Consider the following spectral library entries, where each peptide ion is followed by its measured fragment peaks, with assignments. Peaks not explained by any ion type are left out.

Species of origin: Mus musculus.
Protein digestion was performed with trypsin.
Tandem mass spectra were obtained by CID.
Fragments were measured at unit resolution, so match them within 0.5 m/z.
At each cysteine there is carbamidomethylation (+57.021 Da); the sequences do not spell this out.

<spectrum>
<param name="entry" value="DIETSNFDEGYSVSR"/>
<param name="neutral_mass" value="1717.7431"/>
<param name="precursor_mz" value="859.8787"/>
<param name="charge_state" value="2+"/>
<mz_values>448.24 459.34 642.30 668.36 746.24 807.40 850.95 912.53 1034.30 1051.28 1059.53 1060.40 1260.55 1261.49 1271.46 1361.66 1439.56 1490.63</mz_values>
<intensity_values>100 24 74 64 23 46 39 44 28 23 42 28 39 31 29 51 27 21</intensity_values>
<annotation>"y4" "b4" "b6-H2O" "y6" "y13++" "b7" "prec-H2O++" "y8" "b9-NH3" "b9" "y9" "y9 M+1" "y11" "y11 M+1" "b11" "y12" "b13-H2O" "y13"</annotation>
</spectrum>
Estimated probability: 99%